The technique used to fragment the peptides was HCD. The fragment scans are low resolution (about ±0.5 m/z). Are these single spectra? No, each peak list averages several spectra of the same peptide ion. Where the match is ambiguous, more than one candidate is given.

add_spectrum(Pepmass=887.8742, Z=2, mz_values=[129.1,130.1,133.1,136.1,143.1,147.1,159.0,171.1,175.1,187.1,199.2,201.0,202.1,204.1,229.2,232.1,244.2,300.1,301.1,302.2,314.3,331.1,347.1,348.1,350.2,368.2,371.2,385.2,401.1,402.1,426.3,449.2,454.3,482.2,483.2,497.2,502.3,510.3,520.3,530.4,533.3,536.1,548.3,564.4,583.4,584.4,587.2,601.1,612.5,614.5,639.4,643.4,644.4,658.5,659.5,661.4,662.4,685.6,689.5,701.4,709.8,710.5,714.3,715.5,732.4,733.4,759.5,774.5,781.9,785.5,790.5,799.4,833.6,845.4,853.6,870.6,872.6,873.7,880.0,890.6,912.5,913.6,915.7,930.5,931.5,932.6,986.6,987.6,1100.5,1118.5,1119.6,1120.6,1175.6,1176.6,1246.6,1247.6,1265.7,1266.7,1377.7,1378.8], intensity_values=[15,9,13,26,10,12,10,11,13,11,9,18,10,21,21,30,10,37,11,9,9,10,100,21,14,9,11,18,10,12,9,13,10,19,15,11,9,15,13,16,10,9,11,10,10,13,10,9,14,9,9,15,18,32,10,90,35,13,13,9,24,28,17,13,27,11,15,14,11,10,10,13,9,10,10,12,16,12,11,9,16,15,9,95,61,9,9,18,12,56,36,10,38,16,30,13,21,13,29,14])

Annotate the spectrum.
a1 at 133.1 | immonium Y at 136.1 | y1 at 147.1 | a2 at 204.1 | b2 at 232.1 | y2-NH3 at 244.2 | y3-NH3 at 331.1 | b3 at 347.1 | a4 at 482.2 | b4 at 510.3 | y5 at 564.4 | y6 at 661.4 | y6 iso1 at 662.4 | b6 or y7-H2O at 714.3 | y7 at 732.4 | y7 iso1 at 733.4 | b7 at 845.4 | y9 at 930.5 | y9 iso1 at 931.5 | y11-H2O at 1100.5 | y11 at 1118.5 | y11 iso1 at 1119.6 | y12 at 1265.7 | y12 iso1 at 1266.7

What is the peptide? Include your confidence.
{"C(+57.02)ADYFGMPTAPSESNK": "very strong, 99%"}

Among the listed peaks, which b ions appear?
b2, b3, b4 and b7.